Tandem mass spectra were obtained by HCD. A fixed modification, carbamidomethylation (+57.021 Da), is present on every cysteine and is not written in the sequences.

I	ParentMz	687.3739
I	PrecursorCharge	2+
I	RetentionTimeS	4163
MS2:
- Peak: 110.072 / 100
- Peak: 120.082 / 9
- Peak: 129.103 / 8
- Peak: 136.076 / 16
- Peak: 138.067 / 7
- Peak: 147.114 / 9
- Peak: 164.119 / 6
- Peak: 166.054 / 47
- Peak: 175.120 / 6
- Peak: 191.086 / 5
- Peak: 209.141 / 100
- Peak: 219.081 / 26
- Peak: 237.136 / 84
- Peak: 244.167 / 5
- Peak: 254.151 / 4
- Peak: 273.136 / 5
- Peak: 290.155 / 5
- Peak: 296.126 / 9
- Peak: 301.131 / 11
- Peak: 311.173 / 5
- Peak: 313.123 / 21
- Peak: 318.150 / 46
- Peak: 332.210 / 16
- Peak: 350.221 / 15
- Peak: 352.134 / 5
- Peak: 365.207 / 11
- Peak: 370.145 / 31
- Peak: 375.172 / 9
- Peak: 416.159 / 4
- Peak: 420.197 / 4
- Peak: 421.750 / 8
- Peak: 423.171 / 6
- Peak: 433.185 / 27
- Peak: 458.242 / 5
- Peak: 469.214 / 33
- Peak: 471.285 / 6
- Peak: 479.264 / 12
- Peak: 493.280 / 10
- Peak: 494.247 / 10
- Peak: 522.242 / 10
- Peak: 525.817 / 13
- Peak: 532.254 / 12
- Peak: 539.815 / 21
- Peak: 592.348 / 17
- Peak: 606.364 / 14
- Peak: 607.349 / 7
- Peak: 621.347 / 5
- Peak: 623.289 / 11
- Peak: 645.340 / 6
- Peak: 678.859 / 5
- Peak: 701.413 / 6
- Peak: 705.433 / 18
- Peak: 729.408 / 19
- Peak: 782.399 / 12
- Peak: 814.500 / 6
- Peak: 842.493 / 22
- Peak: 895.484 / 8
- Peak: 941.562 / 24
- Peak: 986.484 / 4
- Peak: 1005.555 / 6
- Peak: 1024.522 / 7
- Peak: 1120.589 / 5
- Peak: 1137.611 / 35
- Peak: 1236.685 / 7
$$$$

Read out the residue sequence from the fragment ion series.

With m/z 687.3739 and charge 2+, the precursor has a neutral mass of 1372.733 Da.

y series from the C-terminal end, starting value H2O + H+ (19.018):
y2 296.126: +277.108 = a gap that fits N + Y (order open)
y3 433.185: +137.059 = H
y4 532.254: +99.069 = V
y5 645.340: +113.086 = L/I
y6 782.399: +137.059 = H
y7 895.484: +113.085 = L/I
y8 1024.522: +129.038 = E
y9 1137.611: +113.089 = L/I
y10 1236.685: +99.074 = V
MH+ - last y ion: 137.06 = H

The b series is read from the N-terminus and starts from a proton (1.007):
b2 237.136: +236.129 = a gap that fits H + V (order open)
b3 350.221: +113.085 = L/I
b4 479.264: +129.043 = E
b5 592.348: +113.084 = L/I
b6 729.408: +137.060 = H
b7 842.493: +113.085 = L/I
b8 941.562: +99.069 = V
Last b ion to whole peptide (MH+, less water): 414.17 = a gap, not read here

The steps fix HVLELHLVH[gap 277.108], where a mass stands for residues that they leave open. I and L are not distinguished.

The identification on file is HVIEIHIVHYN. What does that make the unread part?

- YN: calculated 277.106, observed 277.108
Total: 1372.725 Da calculated, 1372.733 Da from the precursor.

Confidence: 99%
Fragment matches:
| m/z | ion |
|---|---|
| 110.072 | immonium H |
| 136.076 | immonium Y |
| 209.141 | a2 |
| 237.136 | b2 |
| 273.136 | int. HY-CO |
| 296.126 | y2 |
| 301.131 | int. HY |
| 332.210 | b3-H2O |
| 350.221 | b3 |
| 365.207 | b6 2+ |
| 416.159 | y3-NH3 |
| 421.750 | b7 2+ |
| 433.185 | y3 |
| 471.285 | b8 2+ |
| 479.264 | b4 |
| 493.280 | int. IEIH |
| 532.254 | y4 |
| 539.815 | b9 2+ |
| 592.348 | b5 |
| 621.347 | b10 2+ |
| 645.340 | y5 |
| 678.859 | p-NH3 2+ |
| 701.413 | a6 |
| 729.408 | b6 |
| 782.399 | y6 |
| 814.500 | a7 |
| 842.493 | b7 |
| 895.484 | y7 |
| 941.562 | b8 |
| 1024.522 | y8 |
| 1120.589 | y9-NH3 |
| 1137.611 | y9 |
| 1236.685 | y10 |